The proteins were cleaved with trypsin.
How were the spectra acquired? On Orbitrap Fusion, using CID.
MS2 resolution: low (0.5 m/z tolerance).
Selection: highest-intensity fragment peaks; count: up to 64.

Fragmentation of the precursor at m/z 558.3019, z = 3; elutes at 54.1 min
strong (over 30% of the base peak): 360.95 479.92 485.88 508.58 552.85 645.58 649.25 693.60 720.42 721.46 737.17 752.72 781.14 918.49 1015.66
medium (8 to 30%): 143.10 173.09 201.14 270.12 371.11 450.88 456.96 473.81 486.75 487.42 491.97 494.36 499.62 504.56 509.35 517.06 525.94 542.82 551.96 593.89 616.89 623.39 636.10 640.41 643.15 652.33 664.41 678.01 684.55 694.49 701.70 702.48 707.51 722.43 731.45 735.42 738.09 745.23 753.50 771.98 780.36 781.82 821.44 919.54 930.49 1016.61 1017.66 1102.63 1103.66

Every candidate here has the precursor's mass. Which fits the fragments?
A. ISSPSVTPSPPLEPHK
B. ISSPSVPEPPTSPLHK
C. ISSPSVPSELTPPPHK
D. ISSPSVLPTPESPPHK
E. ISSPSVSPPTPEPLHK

Choose E, ISSPSVSPPTPEPLHK. b and y ions with a match: 9 for A, 7 for B, 7 for C, 9 for D and 14 for E.

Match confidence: 99%
Annotated peaks:
a2+	173.09
b2+	201.14
b3-H2O+	270.12
y6++	360.95
y14+++	491.97
y4+	494.36
y9++	508.58
b11++	525.94
y10++	551.96
y5+	623.39
b7-H2O+	640.41
y13++	693.60
y6+	720.42
y6+ 13C	721.46
y14++	737.17
y15++	780.36
y7+	821.44
y8+	918.49
y8+ 13C	919.54
y9+	1015.66
y9+ 13C	1016.61
y10+	1102.63